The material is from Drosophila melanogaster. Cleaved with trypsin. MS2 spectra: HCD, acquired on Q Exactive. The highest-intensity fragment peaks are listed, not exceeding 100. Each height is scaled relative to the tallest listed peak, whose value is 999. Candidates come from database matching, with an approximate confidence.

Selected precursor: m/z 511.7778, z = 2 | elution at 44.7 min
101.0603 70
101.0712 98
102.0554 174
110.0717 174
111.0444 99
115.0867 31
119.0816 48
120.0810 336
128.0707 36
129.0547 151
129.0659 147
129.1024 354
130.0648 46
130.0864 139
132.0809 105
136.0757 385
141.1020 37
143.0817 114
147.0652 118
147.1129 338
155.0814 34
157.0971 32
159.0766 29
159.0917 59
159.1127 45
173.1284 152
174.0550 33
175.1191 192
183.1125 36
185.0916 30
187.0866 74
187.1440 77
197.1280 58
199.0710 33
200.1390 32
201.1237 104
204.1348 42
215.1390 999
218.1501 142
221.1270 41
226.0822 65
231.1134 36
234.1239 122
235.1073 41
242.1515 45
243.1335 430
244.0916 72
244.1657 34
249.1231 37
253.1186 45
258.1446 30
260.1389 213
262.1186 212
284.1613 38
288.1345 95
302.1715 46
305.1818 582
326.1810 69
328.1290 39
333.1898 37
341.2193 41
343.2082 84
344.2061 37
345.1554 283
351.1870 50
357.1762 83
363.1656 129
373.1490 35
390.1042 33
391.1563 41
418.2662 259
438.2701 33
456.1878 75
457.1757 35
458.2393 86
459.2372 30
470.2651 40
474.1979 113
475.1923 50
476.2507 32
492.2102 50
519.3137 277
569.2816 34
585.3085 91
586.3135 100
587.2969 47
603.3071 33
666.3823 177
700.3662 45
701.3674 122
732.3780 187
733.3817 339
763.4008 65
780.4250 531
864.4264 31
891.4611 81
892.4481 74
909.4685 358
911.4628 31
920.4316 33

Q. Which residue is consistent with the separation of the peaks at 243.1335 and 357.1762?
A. The two peaks differ by 114.0427; this matches asparagine (N), residue mass 114.0429.

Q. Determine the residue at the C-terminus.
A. The residue is lysine (K).

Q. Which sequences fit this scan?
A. IENFTISAK
Conf.: 0.99

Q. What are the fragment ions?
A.
102.0554 imm. E
120.0810 imm. F
129.1024 y1-H2O
130.0864 y1-NH3
147.1129 y1
159.0766 internal SA
200.1390 y2-H2O
201.1237 y2-NH3
215.1390 a2
218.1501 y2
221.1270 internal FT-CO
226.0822 internal EN-H2O
231.1134 internal FT-H2O
234.1239 internal NF-CO
243.1335 b2
244.0916 internal EN
249.1231 internal FT
262.1186 internal NF
284.1613 internal TIS-H2O
302.1715 internal TIS
305.1818 y3
345.1554 internal NFT-H2O
357.1762 b3
363.1656 internal NFT
418.2662 y4
476.2507 internal NFTI
492.2102 internal ENFT
519.3137 y5
666.3823 y6
700.3662 b6-H2O
763.4008 y7-NH3
780.4250 y7
891.4611 y8-H2O
892.4481 y8-NH3
909.4685 y8

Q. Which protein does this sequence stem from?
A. ATP-binding cassette sub-family F member 1 (Dmel\CG1703, Q9VYW4), residues 354 to 362.

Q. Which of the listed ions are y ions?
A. y1, y2, y3, y4, y5, y6, y7 and y8.